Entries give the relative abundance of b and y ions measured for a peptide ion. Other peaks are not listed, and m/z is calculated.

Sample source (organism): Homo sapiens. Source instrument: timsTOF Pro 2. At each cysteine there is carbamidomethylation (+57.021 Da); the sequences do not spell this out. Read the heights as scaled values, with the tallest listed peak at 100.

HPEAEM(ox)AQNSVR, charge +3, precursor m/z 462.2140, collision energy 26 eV
(218.1030, 21) (b4²⁺)
(235.1190, 62) (b2)
(302.1641, 57) (y5²⁺)
(356.1420, 64) (b6²⁺)
(361.2194, 90) (y3)
(364.1616, 54) (b3)
(391.6605, 58) (b7²⁺)
(435.1987, 63) (b4)
(455.6898, 78) (b8²⁺)
(475.2623, 96) (y4)
(512.7113, 24) (b9²⁺)
(556.2273, 52) (b10²⁺)
(564.2413, 100) (b5)
(575.7615, 14) (y10²⁺)
(603.3209, 97) (y5)
(624.2879, 48) (y11²⁺)
(674.3580, 89) (y6)
(711.2767, 100) (b6)
(782.3138, 54) (b7)
(821.3934, 31) (y7)
(910.3723, 29) (b8)
(950.4360, 41) (y8)
(1021.4731, 41) (y9)

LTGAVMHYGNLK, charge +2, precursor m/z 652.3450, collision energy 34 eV
(272.1605, 7) (b3)
(343.1976, 11) (b4)
(374.2398, 5) (y3)
(431.2613, 13) (y4)
(442.2660, 10) (b5)
(573.3065, 16) (b6)
(594.3246, 58) (y5)
(710.3654, 24) (b7)
(731.3835, 100) (y6)
(862.4240, 90) (y7)
(873.4287, 14) (b8)
(930.4502, 6) (b9)
(961.4924, 52) (y8)
(1032.5295, 19) (y9)
(1044.4932, 22) (b10)
(1089.5510, 77) (y10)
(1157.5771, 9) (b11)
(1190.5986, 22) (y11)

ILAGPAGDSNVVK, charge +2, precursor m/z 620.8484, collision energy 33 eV
(227.1754, 11) (b2)
(298.2125, 22) (b3)
(355.2340, 24) (b4)
(459.2926, 12) (y4)
(523.3239, 32) (b6)
(546.3246, 30) (y5)
(580.3453, 14) (b7)
(661.3515, 20) (y6)
(718.3730, 43) (y7)
(782.4043, 13) (b9)
(789.4101, 39) (y8)
(886.4629, 36) (y9)
(896.4472, 13) (b10)
(943.4843, 100) (y10)
(995.5156, 11) (b11)
(1014.5214, 72) (y11)
(1127.6055, 24) (y12)

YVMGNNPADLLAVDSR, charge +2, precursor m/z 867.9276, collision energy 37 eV
(377.1779, 13) (y3)
(394.1795, 31) (b3)
(451.2010, 37) (b4)
(476.2463, 28) (y4)
(547.2834, 33) (y5)
(565.2439, 31) (b5)
(660.3675, 31) (y6)
(679.2868, 19) (b6)
(773.4516, 25) (y7)
(847.3767, 33) (b8)
(888.4785, 12) (y8)
(962.4036, 31) (b9)
(1056.5684, 100) (y10)
(1075.4877, 25) (b10)
(1170.6113, 9) (y11)
(1259.6089, 28) (b12)
(1284.6543, 20) (y12)
(1341.6757, 23) (y13)
(1358.6772, 4) (b13)

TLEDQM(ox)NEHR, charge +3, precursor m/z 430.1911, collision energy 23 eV
(221.1139, 48) (y3²⁺)
(312.1779, 41) (y2)
(344.1816, 80) (b3)
(441.2205, 48) (y3)
(473.1958, 100) (y7²⁺)
(537.7171, 93) (y8²⁺)
(555.2634, 41) (y4)
(587.2672, 42) (b5)
(594.2591, 46) (y9²⁺)
(702.2988, 59) (y5)
(830.3574, 17) (y6)
(945.3843, 53) (y7)

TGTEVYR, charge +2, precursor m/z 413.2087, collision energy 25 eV
(338.1823, 23) (y2)
(389.1667, 33) (b4)
(437.2507, 50) (y3)
(566.2933, 71) (y4)
(667.3409, 48) (y5)
(724.3624, 100) (y6)

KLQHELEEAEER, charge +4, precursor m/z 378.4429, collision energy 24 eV
(304.1616, 53) (y2)
(375.2189, 80) (b6²⁺)
(433.2041, 100) (y3)
(439.7402, 96) (b7²⁺)
(504.2412, 61) (y4)
(504.2614, 92) (b8²⁺)
(507.3038, 89) (b4)
(633.2839, 42) (y5)
(636.3464, 63) (b5)
(749.4305, 56) (b6)
(878.4730, 80) (b7)
(1007.5156, 50) (b8)

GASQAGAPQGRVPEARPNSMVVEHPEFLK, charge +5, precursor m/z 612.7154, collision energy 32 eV
(344.1565, 48) (b4)
(407.2653, 44) (y3)
(415.1936, 38) (b5)
(450.2347, 70) (y7²⁺)
(536.3079, 46) (y4)
(549.3031, 36) (y9²⁺)
(633.3607, 100) (y5)
(689.3471, 38) (b15²⁺)
(768.3635, 34) (b9)
(770.4196, 46) (y6)
(899.4622, 28) (y7)
(916.4615, 20) (b19²⁺)
(990.5040, 36) (y17²⁺)
(998.5306, 14) (y8)
(1146.5995, 37) (y20²⁺)

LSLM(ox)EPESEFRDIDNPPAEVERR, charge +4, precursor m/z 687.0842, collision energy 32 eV
(331.2201, 20) (y2)
(428.7354, 19) (y7²⁺)
(461.2428, 14) (b4)
(477.2618, 24) (y8²⁺)
(534.2833, 39) (y9²⁺)
(590.2854, 12) (b5)
(648.3387, 11) (y11²⁺)
(687.3382, 100) (b6)
(688.3737, 5) (y5)
(705.8522, 8) (y12²⁺)
(725.8296, 12) (b12²⁺)
(759.4108, 13) (y6)
(816.3808, 22) (b7)
(839.8851, 21) (b14²⁺)
(856.4636, 9) (y7)
(857.4370, 14) (y14²⁺)
(896.9066, 14) (b15²⁺)
(921.9583, 13) (y15²⁺)
(953.5163, 12) (y8)
(965.4743, 7) (y16²⁺)
(1078.5220, 11) (y18²⁺)
(1143.0433, 18) (y19²⁺)
(1143.5333, 7) (b20²⁺)
(1208.0547, 17) (b21²⁺)
(1216.5610, 13) (y20²⁺)

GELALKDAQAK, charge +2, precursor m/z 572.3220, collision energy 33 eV
(300.1554, 22) (b3)
(371.1925, 33) (b4)
(417.2456, 35) (y4)
(532.2726, 64) (y5)
(660.3675, 100) (y6)
(727.3985, 17) (b7)
(773.4516, 53) (y7)
(844.4887, 51) (y8)
(926.4942, 43) (b9)
(957.5728, 15) (y9)
(997.5313, 31) (b10)